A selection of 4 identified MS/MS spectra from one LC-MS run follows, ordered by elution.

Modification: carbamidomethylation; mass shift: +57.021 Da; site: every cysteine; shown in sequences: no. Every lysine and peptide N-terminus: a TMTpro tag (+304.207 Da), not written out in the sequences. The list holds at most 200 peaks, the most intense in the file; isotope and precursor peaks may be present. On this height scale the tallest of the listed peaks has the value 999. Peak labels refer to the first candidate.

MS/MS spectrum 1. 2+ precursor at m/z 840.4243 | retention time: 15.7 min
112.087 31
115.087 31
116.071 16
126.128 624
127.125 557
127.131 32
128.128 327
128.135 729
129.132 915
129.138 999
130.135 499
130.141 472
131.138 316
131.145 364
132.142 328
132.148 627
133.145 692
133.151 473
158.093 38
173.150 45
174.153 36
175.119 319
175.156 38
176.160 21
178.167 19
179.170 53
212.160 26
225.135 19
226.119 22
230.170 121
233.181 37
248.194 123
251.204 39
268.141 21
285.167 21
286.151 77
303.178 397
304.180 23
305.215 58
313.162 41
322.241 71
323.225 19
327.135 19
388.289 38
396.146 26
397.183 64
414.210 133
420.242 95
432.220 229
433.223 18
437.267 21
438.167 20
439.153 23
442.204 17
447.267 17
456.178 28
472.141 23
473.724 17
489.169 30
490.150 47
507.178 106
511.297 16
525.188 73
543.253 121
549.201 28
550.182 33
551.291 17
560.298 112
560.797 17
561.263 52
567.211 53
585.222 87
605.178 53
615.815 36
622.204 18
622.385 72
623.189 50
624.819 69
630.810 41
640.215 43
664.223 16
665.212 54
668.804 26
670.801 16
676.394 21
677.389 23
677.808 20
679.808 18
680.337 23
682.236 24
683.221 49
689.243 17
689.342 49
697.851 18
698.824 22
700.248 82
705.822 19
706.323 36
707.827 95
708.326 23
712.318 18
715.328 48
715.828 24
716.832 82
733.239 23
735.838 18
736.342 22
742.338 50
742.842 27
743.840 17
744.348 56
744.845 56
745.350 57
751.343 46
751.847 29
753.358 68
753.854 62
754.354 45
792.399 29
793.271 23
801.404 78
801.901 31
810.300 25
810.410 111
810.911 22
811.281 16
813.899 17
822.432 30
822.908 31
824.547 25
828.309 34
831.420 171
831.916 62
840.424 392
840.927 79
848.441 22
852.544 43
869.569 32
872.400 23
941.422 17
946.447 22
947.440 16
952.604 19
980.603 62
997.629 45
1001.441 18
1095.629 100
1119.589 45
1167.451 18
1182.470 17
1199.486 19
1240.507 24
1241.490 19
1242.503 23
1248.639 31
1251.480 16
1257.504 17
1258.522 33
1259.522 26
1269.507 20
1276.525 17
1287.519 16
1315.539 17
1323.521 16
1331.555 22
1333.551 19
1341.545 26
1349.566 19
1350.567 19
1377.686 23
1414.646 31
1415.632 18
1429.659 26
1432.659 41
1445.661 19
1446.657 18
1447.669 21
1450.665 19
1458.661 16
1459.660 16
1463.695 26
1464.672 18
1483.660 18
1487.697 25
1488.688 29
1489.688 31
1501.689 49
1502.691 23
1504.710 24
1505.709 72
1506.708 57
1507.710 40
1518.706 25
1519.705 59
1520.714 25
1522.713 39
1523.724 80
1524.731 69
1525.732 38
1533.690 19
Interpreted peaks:
* 175.119 = y1+
* 303.178 = y2+
* 432.220 = y3+
* 585.222 = y4+
* 700.248 = y5+
* 828.309 = y6+
* 630.810 = y7++
* 420.242 = b1+
* 852.544 = b2+
* 980.603 = b3+
* 1095.629 = b4+
* 1248.639 = b5+
* 624.819 = b5++
* 1377.686 = b6+
* 689.342 = b6++
* 158.093 = y1-NH3+
* 285.167 = y2-H2O+
* 286.151 = y2-NH3+
* 414.210 = y3-H2O+
* 567.211 = y4-H2O+
* 682.236 = y5-H2O+
* 683.221 = y5-NH3+
* 810.300 = y6-H2O+
* 811.281 = y6-NH3+
* 615.815 = b5-H2O++
* 680.337 = b6-H2O++
* 824.547 = a2+
* 952.604 = a3+
* 831.420 = p-H2O++
* 840.424 = p++
* 676.394 = int(KQD)
* 112.087 = Imm-R-NH3
* 305.215 = tag ion
* 126.128 = reporter
* 127.125 = reporter
* 127.131 = reporter
* 128.128 = reporter
* 128.135 = reporter
* 129.132 = reporter
* 129.138 = reporter
* 130.135 = reporter
* 130.141 = reporter
* 131.138 = reporter
* 131.145 = reporter
* 132.142 = reporter
* 132.148 = reporter
* 133.145 = reporter
* 133.151 = reporter
* 304.180 = y2+ M+1
* 433.223 = y3+ M+1
* 831.916 = p-H2O++ M+1
* 840.927 = p++ M+1
Candidates: {"DKQDEEQR with an aluminium ion in place of three protons (+23.958 Da); the site is not settled": "90%"}

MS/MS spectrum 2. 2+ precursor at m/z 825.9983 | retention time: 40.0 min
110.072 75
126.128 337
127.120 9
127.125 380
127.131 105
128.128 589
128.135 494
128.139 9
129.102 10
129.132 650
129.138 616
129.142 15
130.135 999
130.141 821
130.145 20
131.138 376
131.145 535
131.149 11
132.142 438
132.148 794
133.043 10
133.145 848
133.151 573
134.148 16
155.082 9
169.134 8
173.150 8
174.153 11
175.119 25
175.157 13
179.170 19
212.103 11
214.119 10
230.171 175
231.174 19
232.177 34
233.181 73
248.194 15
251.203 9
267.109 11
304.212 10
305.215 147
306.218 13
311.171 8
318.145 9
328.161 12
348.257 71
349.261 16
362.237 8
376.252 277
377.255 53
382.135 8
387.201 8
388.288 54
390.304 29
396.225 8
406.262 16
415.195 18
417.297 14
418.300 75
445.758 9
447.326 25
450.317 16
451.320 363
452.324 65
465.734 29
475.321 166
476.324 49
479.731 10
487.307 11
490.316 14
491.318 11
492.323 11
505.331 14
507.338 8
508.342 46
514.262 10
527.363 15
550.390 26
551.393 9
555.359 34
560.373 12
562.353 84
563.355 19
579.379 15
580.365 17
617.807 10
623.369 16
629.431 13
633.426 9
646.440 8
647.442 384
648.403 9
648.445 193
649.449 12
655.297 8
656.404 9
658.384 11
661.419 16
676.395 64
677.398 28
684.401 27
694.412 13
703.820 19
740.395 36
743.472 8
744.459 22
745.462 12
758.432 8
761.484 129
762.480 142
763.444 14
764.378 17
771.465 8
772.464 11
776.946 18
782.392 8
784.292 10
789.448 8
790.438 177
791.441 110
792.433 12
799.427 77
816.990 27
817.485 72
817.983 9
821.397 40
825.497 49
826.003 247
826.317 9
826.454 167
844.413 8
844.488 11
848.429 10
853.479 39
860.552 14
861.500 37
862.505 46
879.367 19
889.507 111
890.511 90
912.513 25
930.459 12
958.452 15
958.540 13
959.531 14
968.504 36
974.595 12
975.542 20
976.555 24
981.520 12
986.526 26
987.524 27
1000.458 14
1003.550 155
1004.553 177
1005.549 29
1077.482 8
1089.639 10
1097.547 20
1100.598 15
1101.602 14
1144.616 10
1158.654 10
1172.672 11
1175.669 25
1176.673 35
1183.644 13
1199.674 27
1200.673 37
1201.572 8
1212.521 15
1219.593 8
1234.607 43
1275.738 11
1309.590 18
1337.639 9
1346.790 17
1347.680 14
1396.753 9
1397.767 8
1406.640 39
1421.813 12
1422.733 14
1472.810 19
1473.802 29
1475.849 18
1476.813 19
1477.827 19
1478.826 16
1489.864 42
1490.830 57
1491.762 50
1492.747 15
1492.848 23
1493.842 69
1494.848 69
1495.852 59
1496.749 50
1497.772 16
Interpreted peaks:
* 451.320 = y1+
* 550.390 = y2+
* 647.442 = y3+
* 761.484 = y4+
* 860.552 = y5+
* 974.595 = y6+
* 1175.669 = y8+
* 376.252 = b1+
* 475.321 = b2+
* 562.353 = b3+
* 676.395 = b4+
* 790.438 = b5+
* 889.507 = b6+
* 1003.550 = b7+
* 1100.598 = b8+
* 1199.674 = b9+
* 629.431 = y3-H2O+
* 743.472 = y4-H2O+
* 744.459 = y4-NH3+
* 1158.654 = y8-NH3+
* 658.384 = b4-H2O+
* 986.526 = b7-NH3+
* 348.257 = a1+
* 447.326 = a2+
* 648.403 = a4+
* 816.990 = p-NH3++
* 825.497 = p++
* 212.103 = int(NP)
* 214.119 = int(NV)
* 311.171 = int(VNP)
* 328.161 = int(NNV)
* 415.195 = int(VSNN)
* 305.215 = tag ion
* 126.128 = reporter
* 127.120 = reporter
* 127.125 = reporter
* 127.131 = reporter
* 128.128 = reporter
* 128.135 = reporter
* 128.139 = reporter
* 129.132 = reporter
* 129.138 = reporter
* 129.142 = reporter
* 130.135 = reporter
* 130.141 = reporter
* 130.145 = reporter
* 131.138 = reporter
* 131.145 = reporter
* 131.149 = reporter
* 132.142 = reporter
* 132.148 = reporter
* 133.145 = reporter
* 133.151 = reporter
* 134.148 = reporter
* 306.218 = tag ion M+1
* 349.261 = a1+ M+1
* 377.255 = b1+ M+1
* 452.324 = y1+ M+1
* 476.324 = b2+ M+1
* 551.393 = y2+ M+1
* 563.355 = b3+ M+1
* 648.445 = y3+ M+1
* 649.449 = y3+ M+2
* 677.398 = b4+ M+1
* 745.462 = y4-NH3+ M+1
* 791.441 = b5+ M+1
* 817.485 = p-NH3++ M+1
* 817.983 = p-NH3++ M+2
* 826.003 = p++ M+1
* 890.511 = b6+ M+1
* 987.524 = b7-NH3+ M+1
* 1004.553 = b7+ M+1
* 1005.549 = b7+ M+2
* 1101.602 = b8+ M+1
* 1176.673 = y8+ M+1
* 1200.673 = b9+ M+1
Candidates: {"AVSNNVNPVK selected as M+1": "99%"}
PTMs: only the fixed ones | Bonds covered: 9 of 9

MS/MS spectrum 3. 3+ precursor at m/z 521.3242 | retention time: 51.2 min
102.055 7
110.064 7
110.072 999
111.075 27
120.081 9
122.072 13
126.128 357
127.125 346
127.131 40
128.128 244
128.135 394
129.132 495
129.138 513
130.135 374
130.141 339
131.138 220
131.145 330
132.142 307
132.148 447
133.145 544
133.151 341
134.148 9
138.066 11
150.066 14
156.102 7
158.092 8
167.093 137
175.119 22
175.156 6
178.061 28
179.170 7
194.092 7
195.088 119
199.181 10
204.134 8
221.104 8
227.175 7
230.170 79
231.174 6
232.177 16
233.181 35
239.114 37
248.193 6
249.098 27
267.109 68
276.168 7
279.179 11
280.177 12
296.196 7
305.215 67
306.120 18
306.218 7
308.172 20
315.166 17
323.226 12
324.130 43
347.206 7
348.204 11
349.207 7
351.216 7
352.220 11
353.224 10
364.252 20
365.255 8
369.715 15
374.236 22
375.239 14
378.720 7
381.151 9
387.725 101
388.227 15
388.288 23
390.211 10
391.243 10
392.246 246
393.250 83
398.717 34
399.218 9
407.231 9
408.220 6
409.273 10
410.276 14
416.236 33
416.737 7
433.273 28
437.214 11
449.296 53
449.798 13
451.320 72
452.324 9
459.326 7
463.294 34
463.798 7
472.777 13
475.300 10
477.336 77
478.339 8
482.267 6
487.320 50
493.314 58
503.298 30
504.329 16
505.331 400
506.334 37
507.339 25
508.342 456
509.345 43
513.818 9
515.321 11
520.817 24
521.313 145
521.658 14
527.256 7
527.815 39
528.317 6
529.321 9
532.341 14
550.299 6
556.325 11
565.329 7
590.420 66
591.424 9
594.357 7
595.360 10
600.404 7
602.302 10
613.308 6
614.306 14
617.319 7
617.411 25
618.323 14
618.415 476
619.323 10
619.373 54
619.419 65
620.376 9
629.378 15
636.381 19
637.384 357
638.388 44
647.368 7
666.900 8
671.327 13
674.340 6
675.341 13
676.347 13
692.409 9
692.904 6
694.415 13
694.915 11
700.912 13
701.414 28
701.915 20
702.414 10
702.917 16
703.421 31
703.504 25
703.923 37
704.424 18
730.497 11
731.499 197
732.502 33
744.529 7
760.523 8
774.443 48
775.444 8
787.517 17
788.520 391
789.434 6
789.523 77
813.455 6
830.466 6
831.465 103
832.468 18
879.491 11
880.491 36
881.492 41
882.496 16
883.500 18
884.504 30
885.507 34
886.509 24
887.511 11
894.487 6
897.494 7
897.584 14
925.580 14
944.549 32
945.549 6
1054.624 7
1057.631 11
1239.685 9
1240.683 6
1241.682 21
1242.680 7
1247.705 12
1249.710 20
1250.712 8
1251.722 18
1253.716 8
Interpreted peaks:
* 451.320 = y1+
* 508.342 = y2+
* 637.384 = y3+
* 774.443 = y4+
* 387.725 = y4++
* 831.465 = y5+
* 416.236 = y5++
* 944.549 = y6+
* 472.777 = y6++
* 1057.631 = y7+
* 529.321 = y7++
* 392.246 = b1+
* 505.331 = b2+
* 618.415 = b3+
* 731.499 = b4+
* 788.520 = b5+
* 925.580 = b6+
* 463.294 = b6++
* 1054.624 = b7+
* 527.815 = b7++
* 556.325 = b8++
* 619.373 = y3-H2O+
* 378.720 = y4-H2O++
* 813.455 = y5-H2O+
* 407.231 = y5-H2O++
* 487.320 = b2-H2O+
* 600.404 = b3-H2O+
* 364.252 = a1+
* 477.336 = a2+
* 590.420 = a3+
* 703.504 = a4+
* 760.523 = a5+
* 897.584 = a6+
* 515.321 = p-H2O+++
* 167.093 = int(GH-CO)
* 195.088 = int(GH)
* 199.181 = int(IL-CO)
* 227.175 = int(IL)
* 239.114 = int(HE-CO)
* 249.098 = int(HE-H2O)
* 267.109 = int(HE)
* 306.120 = int(GHE-H2O)
* 308.172 = int(LGH)
* 324.130 = int(GHE)
* 381.151 = int(GHEG)
* 437.214 = int(LGHE)
* 102.055 = Imm-E
* 110.072 = Imm-H
* 305.215 = tag ion
* 126.128 = reporter
* 127.125 = reporter
* 127.131 = reporter
* 128.128 = reporter
* 128.135 = reporter
* 129.132 = reporter
* 129.138 = reporter
* 130.135 = reporter
* 130.141 = reporter
* 131.138 = reporter
* 131.145 = reporter
* 132.142 = reporter
* 132.148 = reporter
* 133.145 = reporter
* 133.151 = reporter
* 134.148 = reporter
* 111.075 = Imm-H M+1
* 306.218 = tag ion M+1
* 365.255 = a1+ M+1
* 388.227 = y4++ M+1
* 393.250 = b1+ M+1
* 416.737 = y5++ M+1
* 452.324 = y1+ M+1
* 463.798 = b6++ M+1
* 478.339 = a2+ M+1
* 506.334 = b2+ M+1
* 507.339 = b2+ M+2
* 509.345 = y2+ M+1
* 528.317 = b7++ M+1
* 591.424 = a3+ M+1
* 619.419 = b3+ M+1
* 620.376 = y3-H2O+ M+1
* 638.388 = y3+ M+1
* 732.502 = b4+ M+1
* 775.444 = y4+ M+1
* 789.523 = b5+ M+1
* 832.468 = y5+ M+1
* 945.549 = y6+ M+1
Candidates: {"SILLGHEGK": "99%"}
PTMs: only the fixed ones | Bonds covered: 8 of 8 | Cleavage: one end was not made by the enzyme

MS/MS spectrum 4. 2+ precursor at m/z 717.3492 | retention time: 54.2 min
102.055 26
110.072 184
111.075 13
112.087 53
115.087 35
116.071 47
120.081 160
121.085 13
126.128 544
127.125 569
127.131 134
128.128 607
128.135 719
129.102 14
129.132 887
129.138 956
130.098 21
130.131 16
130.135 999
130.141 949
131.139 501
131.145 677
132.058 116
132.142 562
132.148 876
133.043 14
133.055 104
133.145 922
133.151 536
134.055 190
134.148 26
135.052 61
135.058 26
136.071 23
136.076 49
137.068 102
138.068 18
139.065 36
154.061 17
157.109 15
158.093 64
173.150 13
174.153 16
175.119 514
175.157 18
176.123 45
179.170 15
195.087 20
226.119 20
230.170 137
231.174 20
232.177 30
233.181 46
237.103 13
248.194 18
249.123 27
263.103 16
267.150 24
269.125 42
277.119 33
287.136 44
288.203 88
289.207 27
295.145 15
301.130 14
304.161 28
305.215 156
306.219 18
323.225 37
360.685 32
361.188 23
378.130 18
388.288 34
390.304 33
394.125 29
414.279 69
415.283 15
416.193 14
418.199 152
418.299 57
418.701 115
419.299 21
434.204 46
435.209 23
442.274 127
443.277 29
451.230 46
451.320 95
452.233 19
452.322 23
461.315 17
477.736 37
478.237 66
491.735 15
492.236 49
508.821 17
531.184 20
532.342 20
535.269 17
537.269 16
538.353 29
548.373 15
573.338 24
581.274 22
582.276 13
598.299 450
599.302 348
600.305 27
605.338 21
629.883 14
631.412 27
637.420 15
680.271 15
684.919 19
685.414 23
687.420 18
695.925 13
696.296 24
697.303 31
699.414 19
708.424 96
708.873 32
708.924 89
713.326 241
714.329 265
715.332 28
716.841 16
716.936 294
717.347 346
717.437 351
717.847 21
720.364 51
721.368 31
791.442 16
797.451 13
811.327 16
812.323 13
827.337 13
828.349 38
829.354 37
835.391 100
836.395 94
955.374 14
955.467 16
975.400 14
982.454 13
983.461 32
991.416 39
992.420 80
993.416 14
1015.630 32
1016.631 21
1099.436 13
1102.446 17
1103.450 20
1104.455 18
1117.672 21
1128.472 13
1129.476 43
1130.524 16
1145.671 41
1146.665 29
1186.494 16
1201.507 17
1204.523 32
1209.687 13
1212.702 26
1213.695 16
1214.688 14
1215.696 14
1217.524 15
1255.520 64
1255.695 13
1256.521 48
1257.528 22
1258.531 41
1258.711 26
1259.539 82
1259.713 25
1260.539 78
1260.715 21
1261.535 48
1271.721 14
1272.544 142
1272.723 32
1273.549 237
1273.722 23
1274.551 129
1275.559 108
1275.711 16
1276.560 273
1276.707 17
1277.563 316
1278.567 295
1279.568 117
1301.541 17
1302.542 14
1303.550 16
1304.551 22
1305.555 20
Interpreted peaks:
* 175.119 = y1+
* 304.161 = y2+
* 451.230 = y3+
* 598.299 = y4+
* 713.326 = y5+
* 828.349 = y6+
* 991.416 = y7+
* 442.274 = b1+
* 605.338 = b2+
* 720.364 = b3+
* 835.391 = b4+
* 418.199 = b4++
* 982.454 = b5+
* 491.735 = b5++
* 157.109 = y1-H2O+
* 158.093 = y1-NH3+
* 287.136 = y2-NH3+
* 434.204 = y3-NH3+
* 581.274 = y4-NH3+
* 696.296 = y5-NH3+
* 811.327 = y6-NH3+
* 414.279 = a1+
* 716.841 = p++
* 378.130 = int(DDF)
* 394.125 = int(YDD)
* 102.055 = Imm-E
* 110.072 = Imm-H
* 112.087 = Imm-R-NH3
* 120.081 = Imm-F
* 136.076 = Imm-Y
* 305.215 = tag ion
* 126.128 = reporter
* 127.125 = reporter
* 127.131 = reporter
* 128.128 = reporter
* 128.135 = reporter
* 129.132 = reporter
* 129.138 = reporter
* 130.131 = reporter
* 130.135 = reporter
* 130.141 = reporter
* 131.139 = reporter
* 131.145 = reporter
* 132.142 = reporter
* 132.148 = reporter
* 133.145 = reporter
* 133.151 = reporter
* 134.148 = reporter
* 111.075 = Imm-H M+1
* 121.085 = Imm-F M+1
* 176.123 = y1+ M+1
* 306.219 = tag ion M+1
* 415.283 = a1+ M+1
* 418.701 = b4++ M+1
* 435.209 = y3-NH3+ M+1
* 443.277 = b1+ M+1
* 452.233 = y3+ M+1
* 492.236 = b5++ M+1
* 582.276 = y4-NH3+ M+1
* 599.302 = y4+ M+1
* 600.305 = y4+ M+2
* 697.303 = y5-NH3+ M+1
* 714.329 = y5+ M+1
* 715.332 = y5+ M+2
* 717.347 = p++ M+1
* 717.847 = p++ M+2
* 721.368 = b3+ M+1
* 812.323 = y6-NH3+ M+1
* 829.354 = y6+ M+1
* 836.395 = b4+ M+1
* 983.461 = b5+ M+1
* 992.420 = y7+ M+1
* 993.416 = y7+ M+2
Candidates: {"HYDDFFER selected as M+1": "99%"}
PTMs: only the fixed ones | Bonds covered: 7 of 7

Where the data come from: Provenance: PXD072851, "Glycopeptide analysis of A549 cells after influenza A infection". Host proteins cross-linked to influenza A haemagglutinin were knocked down by siRNA in A549 cells, and the effect on the host proteome and on haemagglutinin glycosylation after infection was measured. Full proteome and glycopeptide-enriched samples were TMT-labelled, pooled and pre-fractionated before LC-MS/MS; these runs are full-proteome fractions of one TMT set. Digested with trypsin. Ions fragmented via HCD.